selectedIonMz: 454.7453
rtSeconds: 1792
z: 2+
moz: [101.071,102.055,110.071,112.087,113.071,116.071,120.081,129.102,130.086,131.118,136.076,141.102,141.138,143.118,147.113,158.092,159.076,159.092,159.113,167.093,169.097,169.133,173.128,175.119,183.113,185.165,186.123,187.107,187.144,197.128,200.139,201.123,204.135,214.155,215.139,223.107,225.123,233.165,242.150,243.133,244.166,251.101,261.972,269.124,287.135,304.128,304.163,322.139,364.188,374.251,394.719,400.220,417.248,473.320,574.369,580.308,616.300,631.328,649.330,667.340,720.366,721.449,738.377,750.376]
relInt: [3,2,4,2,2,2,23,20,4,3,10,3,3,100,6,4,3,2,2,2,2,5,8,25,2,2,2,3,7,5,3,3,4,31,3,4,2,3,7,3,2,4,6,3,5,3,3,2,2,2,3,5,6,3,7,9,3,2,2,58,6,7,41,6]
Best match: (cam)-LASYLER
ID confidence: strong, 85%
Mods: carbamidomethylation on the N-terminus | Precursor error: -0.3 ppm | Intensity explained: 67% | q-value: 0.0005 | Observed mass: 907.476 Da | Residues the ladder does not order: none
Fragment annotation:
* 102.055 = imm. E
* 112.087 = imm. R-NH3
* 136.076 = imm. Y
* 143.118 = a1+
* 158.092 = y1-NH3+
* 159.076 = internal-AS
* 175.119 = y1+
* 214.155 = a2+
* 215.139 = internal-LE-CO
* 223.107 = internal-SY-CO
* 225.123 = internal-LE-H2O
* 242.150 = b2+
* 243.133 = internal-LE
* 251.101 = internal-SY
* 287.135 = y2-NH3+
* 304.128 = internal-ASY-H2O
* 304.163 = y2+
* 322.139 = internal-ASY
* 364.188 = internal-SYL
* 400.220 = y3-NH3+
* 417.248 = y3+
* 580.308 = y4+
* 649.330 = y5-H2O+
* 667.340 = y5+
* 720.366 = y6-H2O+
* 738.377 = y6+

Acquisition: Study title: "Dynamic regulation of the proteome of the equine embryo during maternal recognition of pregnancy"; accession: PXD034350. The sample was taken from Equus caballus. The study examines how the proteome and transcriptome of the equine embryo change during maternal recognition of pregnancy. Embryos were collected by uterine flushing from mares on days 10 to 13 after ovulation, and proteins were compared mainly between small (≤5 mm) and large (≥7 mm) embryos. Embryo samples concentrated on 10K Amicon filters, short SDS-PAGE, in-gel reduction, alkylation, LysC and trypsin digestion; nano-LC on a 50 cm C18 EasySpray column coupled to a Q Exactive HF-X, data-dependent acquisition, MaxQuant analysis. Recorded for this sample: material: embryo (conceptus). The digestion used trypsin. Fragmentation method: HCD.